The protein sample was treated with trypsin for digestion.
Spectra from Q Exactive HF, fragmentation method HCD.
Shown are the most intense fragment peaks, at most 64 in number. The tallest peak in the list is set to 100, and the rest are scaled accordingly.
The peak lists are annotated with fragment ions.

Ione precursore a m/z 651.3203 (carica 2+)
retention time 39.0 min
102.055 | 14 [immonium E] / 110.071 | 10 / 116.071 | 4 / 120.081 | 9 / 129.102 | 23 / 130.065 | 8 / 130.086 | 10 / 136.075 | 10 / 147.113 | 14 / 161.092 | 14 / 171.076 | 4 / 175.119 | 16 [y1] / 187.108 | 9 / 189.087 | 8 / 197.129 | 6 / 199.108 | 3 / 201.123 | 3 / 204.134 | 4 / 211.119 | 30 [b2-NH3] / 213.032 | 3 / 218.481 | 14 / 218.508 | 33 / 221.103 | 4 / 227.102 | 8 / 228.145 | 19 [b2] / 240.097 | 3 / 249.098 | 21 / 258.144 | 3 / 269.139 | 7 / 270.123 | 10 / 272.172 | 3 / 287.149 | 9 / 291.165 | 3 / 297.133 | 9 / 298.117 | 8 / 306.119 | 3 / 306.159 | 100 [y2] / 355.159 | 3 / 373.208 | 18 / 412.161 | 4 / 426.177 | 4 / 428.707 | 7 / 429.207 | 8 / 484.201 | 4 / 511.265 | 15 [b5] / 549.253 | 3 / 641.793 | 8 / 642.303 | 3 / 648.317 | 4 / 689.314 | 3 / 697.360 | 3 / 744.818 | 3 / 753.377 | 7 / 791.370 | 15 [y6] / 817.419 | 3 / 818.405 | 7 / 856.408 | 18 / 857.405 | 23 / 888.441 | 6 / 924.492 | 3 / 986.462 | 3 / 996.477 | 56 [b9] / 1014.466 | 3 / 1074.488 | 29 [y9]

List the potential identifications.
ARPADIEQDMR - 0.99

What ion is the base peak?
Ion y2 is the peak at m/z 306.159: the last 2 residues (MR), charge 1+.

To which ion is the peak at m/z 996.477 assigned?
At m/z 996.477 the ion is b9, which denotes the first 9 residues (ARPADIEQD), charge 1+.